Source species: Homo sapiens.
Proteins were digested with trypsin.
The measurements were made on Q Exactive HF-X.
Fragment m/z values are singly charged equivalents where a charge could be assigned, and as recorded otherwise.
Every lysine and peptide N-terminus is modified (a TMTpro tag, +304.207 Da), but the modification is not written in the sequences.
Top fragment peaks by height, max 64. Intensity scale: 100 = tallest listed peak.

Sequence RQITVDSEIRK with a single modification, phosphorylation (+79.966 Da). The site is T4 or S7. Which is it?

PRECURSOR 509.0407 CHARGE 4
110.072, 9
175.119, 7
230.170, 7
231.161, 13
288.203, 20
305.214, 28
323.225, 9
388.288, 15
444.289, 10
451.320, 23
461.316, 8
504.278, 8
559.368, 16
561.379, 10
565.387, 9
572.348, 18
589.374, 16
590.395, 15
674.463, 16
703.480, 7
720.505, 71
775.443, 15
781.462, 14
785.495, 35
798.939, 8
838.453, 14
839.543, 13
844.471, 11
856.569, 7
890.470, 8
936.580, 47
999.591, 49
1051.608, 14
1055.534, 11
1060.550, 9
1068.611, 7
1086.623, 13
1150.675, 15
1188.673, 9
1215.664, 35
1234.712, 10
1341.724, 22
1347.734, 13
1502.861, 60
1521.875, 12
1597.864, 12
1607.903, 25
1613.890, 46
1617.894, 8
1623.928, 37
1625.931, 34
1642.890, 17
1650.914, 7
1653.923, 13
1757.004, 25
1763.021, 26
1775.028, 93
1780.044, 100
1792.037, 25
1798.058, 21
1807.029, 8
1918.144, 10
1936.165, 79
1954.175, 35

The peptide is RQIT[Phospho]VDSEIRK; the site is T4. Placement on T4 fits y5 at 936.580, y6 at 1051.608 and y7 at 1150.675; placement on S7 does not.

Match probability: 0.99
Assignments:
b1²⁺ 231.16
tag ion 305.21
y1 451.32
b1 461.32
a2 561.38
b2-NH3 572.35
b2 589.37
y2-NH3 590.40
a3 674.46
y3-NH3 703.48
y3 720.51
b4-H3PO4 785.50
y5 936.58
b6-H3PO4 999.59
y6 1051.61
b7-H3PO4 1086.62
y7 1150.68
b8-H3PO4 1215.66